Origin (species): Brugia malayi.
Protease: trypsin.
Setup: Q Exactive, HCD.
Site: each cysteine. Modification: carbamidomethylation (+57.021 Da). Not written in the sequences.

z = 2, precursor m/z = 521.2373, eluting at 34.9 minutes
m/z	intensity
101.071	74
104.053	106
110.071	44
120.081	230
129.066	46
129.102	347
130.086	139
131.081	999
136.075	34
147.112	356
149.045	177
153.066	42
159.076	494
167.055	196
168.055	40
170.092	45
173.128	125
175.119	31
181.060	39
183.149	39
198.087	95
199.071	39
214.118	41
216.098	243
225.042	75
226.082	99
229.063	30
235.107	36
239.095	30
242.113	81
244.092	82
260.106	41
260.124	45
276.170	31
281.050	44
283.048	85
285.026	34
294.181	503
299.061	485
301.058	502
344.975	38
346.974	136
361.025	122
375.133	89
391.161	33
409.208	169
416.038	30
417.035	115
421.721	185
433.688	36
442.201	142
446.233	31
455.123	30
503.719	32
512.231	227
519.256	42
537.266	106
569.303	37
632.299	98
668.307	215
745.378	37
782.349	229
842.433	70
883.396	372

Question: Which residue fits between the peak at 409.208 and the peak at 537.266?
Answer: The difference is 128.058, which corresponds to glutamine (Q), residue mass 128.059.

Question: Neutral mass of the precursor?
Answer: In daltons, 1040.460, from (m/z − 1.00728) × 2.

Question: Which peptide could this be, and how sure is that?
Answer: SATNMQDFK [firm, 99%]

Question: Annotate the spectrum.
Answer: 147.112 y1, 294.181 y2, 409.208 y3, 537.266 y4, 668.307 y5, 782.349 y6, 883.396 y7, 442.201 y7++, 159.076 b2, 260.124 b3, 129.102 y1-H2O, 130.086 y1-NH3, 276.170 y2-H2O, 519.256 y4-H2O, 433.688 y7-NH3++, 242.113 b3-H2O, 131.081 a2, 512.231 precursor-H2O++, 198.087 internal TN-H2O, 216.098 internal TN, 244.092 internal QD, 260.106 internal MQ, 375.133 internal MQD, 391.161 internal QDF, 101.071 immonium Q, 104.053 immonium M, 120.081 immonium F

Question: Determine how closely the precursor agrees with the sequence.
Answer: The calculated m/z is 521.2371, so the error is +0.3 ppm.

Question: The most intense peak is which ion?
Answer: The identity of the m/z 131.081 peak is a2: the first 2 residues (SA), charge 1+, minus CO.

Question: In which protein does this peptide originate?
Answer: Bm6793 (bma-txl-1, A0A0H5SRG5), residues 264 to 272.

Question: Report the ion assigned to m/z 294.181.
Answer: m/z: 294.181 | Ion: y2 | Description: the last 2 residues (FK), charge 1+